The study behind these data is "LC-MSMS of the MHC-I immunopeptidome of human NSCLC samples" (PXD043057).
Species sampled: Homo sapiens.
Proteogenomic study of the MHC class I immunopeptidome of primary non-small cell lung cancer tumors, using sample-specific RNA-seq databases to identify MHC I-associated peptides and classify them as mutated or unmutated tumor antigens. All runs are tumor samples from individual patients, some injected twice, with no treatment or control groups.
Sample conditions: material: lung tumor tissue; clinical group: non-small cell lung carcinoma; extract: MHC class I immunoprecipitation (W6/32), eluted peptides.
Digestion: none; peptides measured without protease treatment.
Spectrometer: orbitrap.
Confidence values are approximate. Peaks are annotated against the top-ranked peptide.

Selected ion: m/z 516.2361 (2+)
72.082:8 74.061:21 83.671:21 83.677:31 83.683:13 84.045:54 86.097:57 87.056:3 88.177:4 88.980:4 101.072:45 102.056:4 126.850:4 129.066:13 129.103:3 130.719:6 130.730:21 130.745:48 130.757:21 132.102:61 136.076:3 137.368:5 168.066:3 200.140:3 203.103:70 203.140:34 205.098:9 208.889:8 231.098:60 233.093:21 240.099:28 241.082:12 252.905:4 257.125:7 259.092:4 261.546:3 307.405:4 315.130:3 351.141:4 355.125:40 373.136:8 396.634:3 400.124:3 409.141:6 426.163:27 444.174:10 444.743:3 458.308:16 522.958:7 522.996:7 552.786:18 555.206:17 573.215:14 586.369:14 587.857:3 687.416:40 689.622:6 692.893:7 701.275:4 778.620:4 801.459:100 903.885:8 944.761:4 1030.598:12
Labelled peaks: 132.102 y1 +L, 203.140 y2 +A, 259.092 b2 +EE, 373.136 b3 +N, 444.174 b4 +A, 573.215 b5 +E, 701.275 b6 +Q, 241.082 b2-H2O, 355.125 b3-H2O, 426.163 b4-H2O, 555.206 b5-H2O, 102.056 a1, 231.098 a2, 315.130 int(ENA), 84.045 Imm-E-H2O, 86.097 Imm-L/I, 87.056 Imm-N, 101.072 Imm-Q
Peptide: EENAEQQAL
Confidence: 99%
PTMs: none | Chemical formula: C41H66N12O19 | Calculated monoisotopic mass: 1030.4567 Da | Precursor error: +0.9 ppm | Share of listed intensity explained: 41% | Backbone bonds with an ion: 7 of 8 | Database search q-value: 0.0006 | Source protein: Structural maintenance of chromosomes protein 3 (SMC3, Q9UQE7) | Residues: 475-483 | Organism: Homo sapiens | Order not fixed by the main ion series: none
Probably co-isolated: TENTQARVL (2+, m/z 516.28): 458.308 y4, 586.369 y5, 687.416 y6, 801.459 y7